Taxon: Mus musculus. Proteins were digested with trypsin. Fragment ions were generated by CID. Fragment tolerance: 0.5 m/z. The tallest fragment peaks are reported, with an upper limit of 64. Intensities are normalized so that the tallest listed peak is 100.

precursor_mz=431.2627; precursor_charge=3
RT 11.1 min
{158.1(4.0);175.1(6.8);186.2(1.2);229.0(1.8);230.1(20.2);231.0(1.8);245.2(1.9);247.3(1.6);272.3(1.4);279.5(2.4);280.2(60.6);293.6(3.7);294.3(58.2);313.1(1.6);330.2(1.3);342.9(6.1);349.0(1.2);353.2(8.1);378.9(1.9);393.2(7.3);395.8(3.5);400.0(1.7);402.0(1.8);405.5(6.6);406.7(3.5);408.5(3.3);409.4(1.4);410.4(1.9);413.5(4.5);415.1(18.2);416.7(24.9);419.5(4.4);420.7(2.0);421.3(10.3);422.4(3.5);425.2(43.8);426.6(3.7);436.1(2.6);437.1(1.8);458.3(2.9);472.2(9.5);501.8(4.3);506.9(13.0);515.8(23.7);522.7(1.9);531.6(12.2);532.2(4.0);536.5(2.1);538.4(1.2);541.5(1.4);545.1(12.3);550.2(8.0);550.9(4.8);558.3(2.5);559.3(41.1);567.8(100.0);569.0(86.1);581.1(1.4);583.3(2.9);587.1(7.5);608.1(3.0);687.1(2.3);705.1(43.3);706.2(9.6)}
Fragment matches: y4 = 436.1 | y6 +TA = 608.1 | y7 +P = 705.1 | y7^2 = 353.2 | b1 +[TMT6plex]-K[TMT6plex] = 587.1 | b1^2 = 294.3 | b5^2 = 472.2 | b6^2 +S = 515.8 | y5 or b6-H2O^2 = 506.9 | b7^2 or a1 = 559.3 | precursor-H2O^3 = 425.2 | y7 M+1 = 706.2
Match: [TMT6plex]-K[TMT6plex]PTASSSR
How sure: very strong
Mods: a TMT 6/10/11-plex tag on the N-terminus and a TMT 6/10/11-plex tag on K1; Elemental formula: C49[13C]8H100N14[15N]2O17; Calculated mass: 1290.7661 Da; Precursor mass error: +0.1 ppm; Explained intensity: 36%; Bonds covered: 5 of 7; Species: Mus musculus; Stretches of unproven order: T3-A4, S7-R8